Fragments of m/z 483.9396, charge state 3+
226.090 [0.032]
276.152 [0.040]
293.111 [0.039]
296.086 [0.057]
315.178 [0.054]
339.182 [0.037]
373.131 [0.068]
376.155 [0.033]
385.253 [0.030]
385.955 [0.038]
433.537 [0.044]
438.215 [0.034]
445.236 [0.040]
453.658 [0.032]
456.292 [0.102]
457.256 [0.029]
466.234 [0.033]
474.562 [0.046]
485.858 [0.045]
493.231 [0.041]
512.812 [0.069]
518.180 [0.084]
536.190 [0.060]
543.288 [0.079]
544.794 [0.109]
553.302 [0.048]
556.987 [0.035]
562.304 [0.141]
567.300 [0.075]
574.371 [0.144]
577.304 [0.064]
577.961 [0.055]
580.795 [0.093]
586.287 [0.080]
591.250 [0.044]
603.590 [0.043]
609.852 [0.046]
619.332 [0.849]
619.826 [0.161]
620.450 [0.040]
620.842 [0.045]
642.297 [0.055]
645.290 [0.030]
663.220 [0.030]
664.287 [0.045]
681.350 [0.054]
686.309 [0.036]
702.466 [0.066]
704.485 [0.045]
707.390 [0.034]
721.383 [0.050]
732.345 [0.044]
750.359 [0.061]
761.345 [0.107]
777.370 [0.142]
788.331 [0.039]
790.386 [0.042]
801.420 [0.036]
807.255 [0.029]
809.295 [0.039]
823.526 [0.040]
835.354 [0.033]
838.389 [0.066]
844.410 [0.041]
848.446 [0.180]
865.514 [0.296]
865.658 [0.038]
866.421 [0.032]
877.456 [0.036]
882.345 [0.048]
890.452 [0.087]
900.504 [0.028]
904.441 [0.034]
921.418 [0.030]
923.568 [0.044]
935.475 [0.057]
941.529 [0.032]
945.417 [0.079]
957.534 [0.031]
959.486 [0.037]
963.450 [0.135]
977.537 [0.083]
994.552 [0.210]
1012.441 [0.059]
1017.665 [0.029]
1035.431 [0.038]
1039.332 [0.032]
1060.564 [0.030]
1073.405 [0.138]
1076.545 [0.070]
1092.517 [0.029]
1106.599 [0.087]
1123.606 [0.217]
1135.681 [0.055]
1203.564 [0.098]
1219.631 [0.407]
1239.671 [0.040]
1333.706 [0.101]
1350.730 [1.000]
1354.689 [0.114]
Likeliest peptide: VINEEYKIWKK (prob. 0.99)
PTMs: none; Error: -4.0 ppm; Bonds covered: 7 of 10; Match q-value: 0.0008; Residues whose order the peaks leave open: I8-K11
Annotated peaks: y4 (574.371), y5 (702.466), y6 (865.514), y7 (994.552), y8 (1123.606), y8(2+) (562.304), y9(2+) (619.332), y10 (1350.730), y7-NH3 (977.537), y8-NH3 (1106.599), y8-H2O(2+) (553.302), y9-H2O (1219.631), y10-NH3 (1333.706), internal EY (293.111), internal WK (315.178), internal NEE (373.131)

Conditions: The specimen is from Homo sapiens. Sample details: material: esophageal biopsy. Digestion was done with trypsin. MS/MS acquired on timsTOF Pro 2.